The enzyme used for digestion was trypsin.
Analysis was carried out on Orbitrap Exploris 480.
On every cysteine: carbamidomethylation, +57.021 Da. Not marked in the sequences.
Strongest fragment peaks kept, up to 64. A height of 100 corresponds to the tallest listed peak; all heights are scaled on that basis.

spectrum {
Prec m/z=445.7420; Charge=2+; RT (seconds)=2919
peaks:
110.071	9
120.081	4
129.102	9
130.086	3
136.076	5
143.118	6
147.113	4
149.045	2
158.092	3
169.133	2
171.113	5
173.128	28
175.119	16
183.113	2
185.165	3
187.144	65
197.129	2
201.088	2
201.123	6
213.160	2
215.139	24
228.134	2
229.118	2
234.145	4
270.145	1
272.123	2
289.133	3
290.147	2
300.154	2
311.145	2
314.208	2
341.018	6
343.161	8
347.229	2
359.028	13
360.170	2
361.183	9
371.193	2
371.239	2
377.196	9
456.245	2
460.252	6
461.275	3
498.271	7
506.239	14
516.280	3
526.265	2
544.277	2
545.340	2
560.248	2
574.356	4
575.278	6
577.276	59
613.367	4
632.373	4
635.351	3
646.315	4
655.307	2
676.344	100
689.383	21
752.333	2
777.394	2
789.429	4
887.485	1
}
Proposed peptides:
- TLVAEAMR: 99%
Modifications: none
Molecular formula: C37H67N11O12S
Monoisotopic mass: 889.4691 Da
Mass error: +0.3 ppm
Bonds covered: 6 of 7
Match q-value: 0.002
Stretches of unproven order: A6-M7
Fragment assignments: 175.119 -> y1, 377.196 -> y3, 506.239 -> y4, 577.276 -> y5, 676.344 -> y6, 789.429 -> y7, 215.139 -> b2, 314.208 -> b3, 158.092 -> y1-NH3, 289.133 -> y2-NH3, 360.170 -> y3-NH3, 560.248 -> y5-NH3, 197.129 -> b2-H2O, 187.144 -> a2, 143.118 -> int(VA-CO), 171.113 -> int(VA), 185.165 -> int(LV-CO), 201.088 -> int(AE), 213.160 -> int(LV), 272.123 -> int(AEA), 300.154 -> int(VAE), 371.193 -> int(VAEA)